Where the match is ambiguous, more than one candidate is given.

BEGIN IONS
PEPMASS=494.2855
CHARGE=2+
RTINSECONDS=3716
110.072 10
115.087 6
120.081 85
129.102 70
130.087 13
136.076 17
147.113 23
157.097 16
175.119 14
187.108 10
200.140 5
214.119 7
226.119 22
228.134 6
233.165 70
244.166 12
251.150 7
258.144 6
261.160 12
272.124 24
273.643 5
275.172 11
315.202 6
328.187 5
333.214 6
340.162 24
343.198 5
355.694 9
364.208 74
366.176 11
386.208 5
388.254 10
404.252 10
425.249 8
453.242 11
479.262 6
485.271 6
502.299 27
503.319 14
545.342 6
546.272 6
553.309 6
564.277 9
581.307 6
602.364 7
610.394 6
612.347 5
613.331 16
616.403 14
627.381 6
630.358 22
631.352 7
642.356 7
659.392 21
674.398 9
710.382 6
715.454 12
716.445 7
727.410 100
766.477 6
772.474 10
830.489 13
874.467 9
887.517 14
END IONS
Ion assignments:
- 147.11: y(1)
- 275.17: y(3)
- 388.25: y(4)
- 502.30: y(5)
- 630.36: y(6)
- 727.41: y(7)
- 364.21: y(7)²⁺
- 261.16: b(2)
- 129.10: y(1)-H2O
- 130.09: y(1)-NH3
- 200.14: y(2)-H2O
- 258.14: y(3)-NH3
- 613.33: y(6)-NH3
- 710.38: y(7)-NH3
- 355.69: y(7)-NH3²⁺
- 233.17: a(2)
- 226.12: internal PQ
- 228.13: internal NL
- 340.16: internal PQN
- 581.31: internal PQNLGA
- 120.08: imm F
Rank 1: IFPQNLGAK
Probability: 99%
Modified residues: none | Chemical formula: C46H74N12O12 | Monoisotopic mass: 986.5549 Da | Precursor error: +1.5 ppm | Explained intensity: 61% | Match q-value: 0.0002 | Source protein: Phosphoribosylformylglycinamidine cyclo-ligase (purM, A0AAI8QI41) | Protein positions: 257-265 | Protein's organism: Helicobacter cinaedi | Neutral mass: 986.556 Da

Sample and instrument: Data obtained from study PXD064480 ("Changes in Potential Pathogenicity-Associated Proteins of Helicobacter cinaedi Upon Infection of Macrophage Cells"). The analysed material came from Helicobacter cinaedi CCUG 18818 = ATCC BAA-847. Conditions of this sample: strain: ATCC BAA-847. The protein sample was treated with trypsin for digestion. The measurements were made on Q Exactive HF.